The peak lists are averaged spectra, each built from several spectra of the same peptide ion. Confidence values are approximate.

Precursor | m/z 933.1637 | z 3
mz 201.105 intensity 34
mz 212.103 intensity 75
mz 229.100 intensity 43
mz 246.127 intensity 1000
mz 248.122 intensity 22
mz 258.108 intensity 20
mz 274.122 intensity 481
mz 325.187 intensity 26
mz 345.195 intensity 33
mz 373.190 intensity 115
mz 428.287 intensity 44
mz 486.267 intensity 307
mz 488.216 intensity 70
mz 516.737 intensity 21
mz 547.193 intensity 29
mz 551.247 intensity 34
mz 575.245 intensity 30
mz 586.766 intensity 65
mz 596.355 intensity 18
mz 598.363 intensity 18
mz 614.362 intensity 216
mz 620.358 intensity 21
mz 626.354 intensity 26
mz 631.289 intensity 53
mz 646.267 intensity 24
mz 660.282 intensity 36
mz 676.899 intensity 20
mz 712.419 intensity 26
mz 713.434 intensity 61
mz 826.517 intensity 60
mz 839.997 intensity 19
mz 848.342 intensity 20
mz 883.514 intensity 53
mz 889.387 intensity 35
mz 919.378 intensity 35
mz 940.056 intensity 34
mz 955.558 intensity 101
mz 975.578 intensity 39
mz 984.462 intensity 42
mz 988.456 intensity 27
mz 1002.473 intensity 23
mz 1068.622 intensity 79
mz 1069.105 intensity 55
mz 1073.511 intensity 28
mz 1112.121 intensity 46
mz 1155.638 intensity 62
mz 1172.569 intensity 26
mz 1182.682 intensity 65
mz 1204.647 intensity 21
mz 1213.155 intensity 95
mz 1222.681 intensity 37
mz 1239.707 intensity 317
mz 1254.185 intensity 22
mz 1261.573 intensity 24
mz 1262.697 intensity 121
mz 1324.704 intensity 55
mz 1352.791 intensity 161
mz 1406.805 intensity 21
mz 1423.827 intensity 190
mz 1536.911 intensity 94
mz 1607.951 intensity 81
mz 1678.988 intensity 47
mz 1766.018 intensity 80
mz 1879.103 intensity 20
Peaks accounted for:
  486.267 y4
  614.362 y5
  713.434 y6
  826.517 y7
  955.558 y8
  1182.682 y10
  1239.707 y11
  620.358 y11^2
  1352.791 y12
  676.899 y12^2
  1423.827 y13
  712.419 y13^2
  1536.911 y14
  1607.951 y15
  1678.988 y16
  839.997 y16^2
  1766.018 y17
  883.514 y17^2
  1879.103 y18
  940.056 y18^2
  975.578 y19^2
  1112.121 y22^2
  1155.638 y23^2
  1213.155 y24^2
  274.122 b2
  373.190 b3
  488.216 b4
  575.245 b5
  848.342 b8
  919.378 b9
  1261.573 b13
  1222.681 y11-NH3
  1406.805 y13-NH3
  1204.647 y24-NH3^2
  246.127 a2
  345.195 a3
  212.103 int(PN)
  258.108 int(GEA)
Interpretation: C[Carbamidomethyl]IVDSSGEALSAALAIGNIELVKPNQK
Confidence: secure
Mods: carbamidomethylation on C1
Share of listed intensity explained: 81%
Protein match: ATP-dependent 6-phosphofructokinase isozyme 2 (pfkB, P06999)
Residues: 163-189
Protein's organism: Escherichia coli

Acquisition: The sample analysed here came from Escherichia coli. The experiment used HCD for fragmentation.